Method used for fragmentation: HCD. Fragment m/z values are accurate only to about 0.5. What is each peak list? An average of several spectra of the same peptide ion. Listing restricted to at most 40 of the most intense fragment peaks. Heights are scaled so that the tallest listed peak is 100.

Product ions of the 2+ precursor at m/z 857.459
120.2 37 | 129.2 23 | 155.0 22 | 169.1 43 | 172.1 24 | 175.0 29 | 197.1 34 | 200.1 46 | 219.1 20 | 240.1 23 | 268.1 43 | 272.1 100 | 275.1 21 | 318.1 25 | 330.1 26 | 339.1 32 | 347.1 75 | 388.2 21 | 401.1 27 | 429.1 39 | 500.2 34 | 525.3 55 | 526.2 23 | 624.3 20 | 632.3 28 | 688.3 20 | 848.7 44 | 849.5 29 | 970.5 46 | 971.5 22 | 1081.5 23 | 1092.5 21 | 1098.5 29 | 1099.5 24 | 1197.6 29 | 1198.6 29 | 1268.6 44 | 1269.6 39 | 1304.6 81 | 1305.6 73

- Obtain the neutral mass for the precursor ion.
  1712.903 Da, the result of (m/z minus 1.00728) times 2.

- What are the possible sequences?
  QAFVAVQSC[Carbamidomethyl]VVHLQK
Chance of being right: 0.99

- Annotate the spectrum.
  - b3, 347.1
- y4, 525.3
- b2, 200.1
- y8, 970.5
- y11, 1268.6
- p-H2O++, 848.7
- y11 13C, 1269.6
- b4-NH3, 429.1
- Imm-F, 120.2
- b5-NH3, 500.2
- y9, 1098.5
- y10, 1197.6
- b3-NH3, 330.1
- a2, 172.1
- y9 13C, 1099.5
- y9-NH3, 1081.5
- y4 13C, 526.2
- y8 13C, 971.5
- y2, 275.1
- y3, 388.2
- y5, 624.3

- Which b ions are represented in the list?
  b2 and b3.

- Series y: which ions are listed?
  y2, y3, y4, y5, y8, y9, y10 and y11.

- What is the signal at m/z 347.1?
  The peak at m/z 347.1 is the ion b3, which here means the first 3 residues (QAF), charge 1+.